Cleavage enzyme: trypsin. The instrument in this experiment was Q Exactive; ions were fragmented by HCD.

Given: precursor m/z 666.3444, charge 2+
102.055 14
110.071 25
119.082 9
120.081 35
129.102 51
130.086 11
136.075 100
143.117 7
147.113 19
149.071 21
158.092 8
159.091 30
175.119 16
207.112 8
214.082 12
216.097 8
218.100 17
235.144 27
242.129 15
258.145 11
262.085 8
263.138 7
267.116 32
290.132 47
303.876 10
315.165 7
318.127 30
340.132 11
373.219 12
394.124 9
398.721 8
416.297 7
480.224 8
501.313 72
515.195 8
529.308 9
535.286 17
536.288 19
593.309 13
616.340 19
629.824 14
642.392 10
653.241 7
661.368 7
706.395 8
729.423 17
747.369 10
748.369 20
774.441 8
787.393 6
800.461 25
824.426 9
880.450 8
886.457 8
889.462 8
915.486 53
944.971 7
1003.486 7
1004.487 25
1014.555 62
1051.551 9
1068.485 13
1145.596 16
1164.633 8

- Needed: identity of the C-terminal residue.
  K (lysine).

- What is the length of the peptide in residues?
  A total of 11 residues.

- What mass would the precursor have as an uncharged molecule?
  From (m/z − 1.00728) × 2 we get 1330.674 Da.

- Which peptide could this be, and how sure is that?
  WMVDAIDPTRK [99%]

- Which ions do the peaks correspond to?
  {"y4": 501.313, "y9": 1014.555, "y8": 915.486, "y1-H2O": 129.102, "a2": 290.132, "imm. W": 159.091, "b2": 318.127, "y7": 800.461, "y1": 147.113, "y5": 616.340, "y6": 729.423, "y10": 1145.596, "y1-NH3": 130.086}